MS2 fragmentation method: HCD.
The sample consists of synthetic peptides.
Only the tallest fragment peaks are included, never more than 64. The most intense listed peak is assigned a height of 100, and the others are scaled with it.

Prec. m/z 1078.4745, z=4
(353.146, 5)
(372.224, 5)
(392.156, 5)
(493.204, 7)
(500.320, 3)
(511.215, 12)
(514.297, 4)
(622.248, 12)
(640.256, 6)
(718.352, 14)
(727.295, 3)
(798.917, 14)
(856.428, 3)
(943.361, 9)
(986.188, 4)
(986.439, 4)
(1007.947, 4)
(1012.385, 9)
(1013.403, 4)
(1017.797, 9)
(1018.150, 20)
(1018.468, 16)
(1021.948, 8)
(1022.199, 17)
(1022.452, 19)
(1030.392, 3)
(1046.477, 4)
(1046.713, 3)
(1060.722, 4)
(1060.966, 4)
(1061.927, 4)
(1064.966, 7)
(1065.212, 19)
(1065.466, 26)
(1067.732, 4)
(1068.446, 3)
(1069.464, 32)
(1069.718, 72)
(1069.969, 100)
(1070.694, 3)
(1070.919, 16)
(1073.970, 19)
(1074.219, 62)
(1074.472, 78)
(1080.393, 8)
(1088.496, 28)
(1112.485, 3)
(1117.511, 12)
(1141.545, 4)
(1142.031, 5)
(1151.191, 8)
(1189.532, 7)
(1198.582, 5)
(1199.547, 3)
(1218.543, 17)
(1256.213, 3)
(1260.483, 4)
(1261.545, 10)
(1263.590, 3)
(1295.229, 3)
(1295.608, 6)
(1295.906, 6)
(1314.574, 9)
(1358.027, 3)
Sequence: EPGSGTESDTSPDFHNQENEPSQEDPEDLDGSVQGVKPQK
Est. probability: 90%
Modified residues: none | Formula: C177H268N50O76 | Calculated monoisotopic mass: 4309.8643 Da | Explained intensity: 49% | Bonds covered: 16 of 39 | Neutral mass: 4309.869 Da | Residues the ladder does not order: E1-P2, G3-G5, P12-D13, F14-N19, P21-E24, P26-D30, G31-V36, P38-K40
Peak identities: y3 (372.224); y4 (500.320); y10(2+) (514.297); y15(2+) (798.917); y16(2+) (856.428); y20(3+) (718.352); y21(2+) (1141.545); y27(3+) (1017.797); y29(3+) (1088.496); y30(3+) (1117.511); y31(3+) (1151.191); y32(3+) (1189.532); y33(3+) (1218.543); y34(3+) (1261.545); y35(3+) (1295.229); y38(4+) (1021.948); b13 (1260.483); b25(2+) (1358.027); b4-H2O (353.146); b6-H2O (511.215); b7-H2O (640.256); b8-H2O (727.295); b10-H2O (943.361); b11-H2O (1030.392); b20-H2O(2+) (1070.919); precursor-H2O(4+) (1073.970); precursor-NH3(4+) (1074.219); y38(4+)+i (1022.199); y38(4+)+2i (1022.452); precursor-NH3(4+)+i (1074.472)